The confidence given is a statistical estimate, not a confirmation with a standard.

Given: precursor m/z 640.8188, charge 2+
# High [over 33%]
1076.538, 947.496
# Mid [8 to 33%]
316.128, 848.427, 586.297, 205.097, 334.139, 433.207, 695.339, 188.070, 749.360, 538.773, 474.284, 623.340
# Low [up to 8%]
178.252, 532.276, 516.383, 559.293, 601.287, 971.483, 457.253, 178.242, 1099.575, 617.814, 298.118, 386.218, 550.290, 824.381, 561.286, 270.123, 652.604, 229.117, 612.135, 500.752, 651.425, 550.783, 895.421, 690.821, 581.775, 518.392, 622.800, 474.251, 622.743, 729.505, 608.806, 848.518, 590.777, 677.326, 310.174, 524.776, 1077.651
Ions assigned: 205.097 y1; 229.117 internal VE; 316.128 y2-H2O; 334.139 y2; 386.218 b3; 433.207 y3; 457.253 b4; 474.251 b8^2; 532.276 y4; 538.773 b9^2; 586.297 b5; 677.326 y5-H2O; 695.339 y5; 749.360 b6; 824.381 y6; 848.427 b7; 895.421 y7; 947.496 b8; 1076.538 b9
Candidates:
* KAWAEYVVEW (firm)
Modified residues: none; Molecular formula: C63H85N13O16; Intensity explained: 77%; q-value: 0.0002; From protein: Small integral membrane protein 15 (SMIM15, Q7Z3B0); Residues: 5-14; Protein's organism: Homo sapiens; Neutral mass: 1279.623 Da; Order taken from the database: K1-W3

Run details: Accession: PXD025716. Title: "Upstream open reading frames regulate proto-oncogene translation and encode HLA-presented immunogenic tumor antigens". Origin (species): Homo sapiens. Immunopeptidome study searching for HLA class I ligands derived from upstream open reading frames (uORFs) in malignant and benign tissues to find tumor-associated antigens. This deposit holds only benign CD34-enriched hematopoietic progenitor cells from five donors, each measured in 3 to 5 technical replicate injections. Experimental condition: material: CD34-enriched hematopoietic progenitor cells from mobilized blood; clinical group: benign (no hematological malignancy); extract: HLA class I peptides (W6/32 immunoaffinity); method: nano-LC-MS/MS, Orbitrap Fusion Lumos, CID, positive. Protease treatment was omitted before the peptides were measured. Precursor fragmentation: CID.